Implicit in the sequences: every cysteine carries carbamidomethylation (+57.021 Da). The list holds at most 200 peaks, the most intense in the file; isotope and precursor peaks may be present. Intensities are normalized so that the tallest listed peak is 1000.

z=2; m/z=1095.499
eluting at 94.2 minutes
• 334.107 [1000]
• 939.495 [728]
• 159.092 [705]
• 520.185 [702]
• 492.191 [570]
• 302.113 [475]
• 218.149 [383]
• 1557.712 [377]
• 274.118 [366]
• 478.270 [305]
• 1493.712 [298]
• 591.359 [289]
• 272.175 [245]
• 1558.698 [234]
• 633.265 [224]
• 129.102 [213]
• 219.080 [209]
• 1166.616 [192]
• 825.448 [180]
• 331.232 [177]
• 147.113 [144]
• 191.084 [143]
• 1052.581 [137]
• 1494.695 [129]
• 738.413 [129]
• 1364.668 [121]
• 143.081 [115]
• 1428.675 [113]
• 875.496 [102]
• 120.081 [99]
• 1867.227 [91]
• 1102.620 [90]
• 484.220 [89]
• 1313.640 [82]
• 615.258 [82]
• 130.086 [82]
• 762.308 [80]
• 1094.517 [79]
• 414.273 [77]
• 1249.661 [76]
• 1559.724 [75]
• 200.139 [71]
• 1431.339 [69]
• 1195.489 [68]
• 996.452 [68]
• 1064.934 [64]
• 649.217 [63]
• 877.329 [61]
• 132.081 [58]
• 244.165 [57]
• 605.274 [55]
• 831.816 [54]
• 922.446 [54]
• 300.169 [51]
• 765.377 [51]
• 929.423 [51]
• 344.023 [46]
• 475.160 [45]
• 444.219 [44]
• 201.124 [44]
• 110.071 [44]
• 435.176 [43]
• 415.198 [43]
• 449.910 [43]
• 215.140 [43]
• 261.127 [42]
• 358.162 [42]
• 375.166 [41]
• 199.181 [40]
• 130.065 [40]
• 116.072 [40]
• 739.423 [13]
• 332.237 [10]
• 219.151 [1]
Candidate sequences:
  SMDWIEDM[+15.9949]NLNSFLM[+15.9949]IAK (secure, 99%)
Mods: oxidation on M8 and oxidation on M15
Formula: C95H148N22O31S3
Cleavages seen: 16 of 17
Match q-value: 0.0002
Taxon: Drosophila melanogaster
Annotated peaks: 120.081 (immonium F), 129.102 (y1-H2O), 130.086 (y1-NH3), 147.113 (y1), 159.092 (immonium W), 191.084 (a2), 200.139 (y2-H2O), 201.124 (y2-NH3), 218.149 (y2), 219.080 (b2), 219.151 (y2 iso1), 261.127 (internal-LM[+15.9949]), 272.175 (internal-WI-CO), 274.118 (internal-DW-CO), 300.169 (internal-WI), 302.113 (internal-DW), 331.232 (y3), 332.237 (y3 iso1), 334.107 (b3), 358.162 (internal-IED), 375.166 (internal-M[+15.9949]NL), 414.273 (y4-CH4SO), 415.198 (internal-DWI), 478.270 (y4), 492.191 (a4), 520.185 (b4), 591.359 (y5), 605.274 (a5), 615.258 (b5-H2O), 633.265 (b5), 738.413 (y6), 762.308 (b6), 825.448 (y7), 875.496 (y8-CH4SO), 877.329 (b7), 939.495 (y8), 1052.581 (y9), 1102.620 (y10-CH4SO), 1166.616 (y10), 1249.661 (y11-CH4SO), 1313.640 (y11), 1428.675 (y12), 1557.712 (y13)

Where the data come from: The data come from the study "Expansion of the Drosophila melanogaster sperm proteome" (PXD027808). Taxonomy: Drosophila melanogaster. The sample: strain: w1118; material: sperm from seminal vesicles; time: 7 days old; medium: cornmeal medium. enzyme=trypsin. The peptides were measured on Q Exactive.